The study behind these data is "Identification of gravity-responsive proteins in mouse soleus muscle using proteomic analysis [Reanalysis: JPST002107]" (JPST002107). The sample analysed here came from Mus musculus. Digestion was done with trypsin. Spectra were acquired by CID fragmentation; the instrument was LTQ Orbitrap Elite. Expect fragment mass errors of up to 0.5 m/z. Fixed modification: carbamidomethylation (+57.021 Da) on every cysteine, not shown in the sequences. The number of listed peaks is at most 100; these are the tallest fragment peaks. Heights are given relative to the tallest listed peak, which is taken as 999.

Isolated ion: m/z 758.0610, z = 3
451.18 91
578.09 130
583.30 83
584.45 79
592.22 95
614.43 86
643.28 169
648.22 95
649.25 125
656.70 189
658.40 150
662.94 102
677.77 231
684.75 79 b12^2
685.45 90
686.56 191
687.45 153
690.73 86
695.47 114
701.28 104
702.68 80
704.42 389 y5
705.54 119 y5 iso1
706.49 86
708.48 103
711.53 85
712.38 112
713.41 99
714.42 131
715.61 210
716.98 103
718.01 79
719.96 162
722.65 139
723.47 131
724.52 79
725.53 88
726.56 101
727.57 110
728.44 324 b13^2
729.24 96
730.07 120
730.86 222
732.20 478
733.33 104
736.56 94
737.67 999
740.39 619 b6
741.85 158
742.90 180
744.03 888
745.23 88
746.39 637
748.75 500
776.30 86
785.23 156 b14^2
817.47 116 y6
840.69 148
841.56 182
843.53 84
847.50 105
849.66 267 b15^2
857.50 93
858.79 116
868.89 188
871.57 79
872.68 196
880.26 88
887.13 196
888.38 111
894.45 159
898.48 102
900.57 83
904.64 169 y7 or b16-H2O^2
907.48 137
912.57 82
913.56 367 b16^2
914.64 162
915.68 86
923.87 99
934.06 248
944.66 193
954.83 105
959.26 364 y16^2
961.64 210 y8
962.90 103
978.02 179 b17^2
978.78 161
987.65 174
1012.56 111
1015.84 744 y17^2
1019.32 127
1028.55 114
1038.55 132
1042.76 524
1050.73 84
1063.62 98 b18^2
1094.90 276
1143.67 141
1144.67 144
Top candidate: IKLEQQVDDLEGSLEQEK(+43.01)K
Match confidence: 0.85
Other candidates: something unlisted 0.15
Theoretical neutral mass: 2271.1594 Da; Error: +0.8 ppm; Explained intensity: 23%; Cleavages seen: 11 of 18; Precursor neutral mass: 2271.161 Da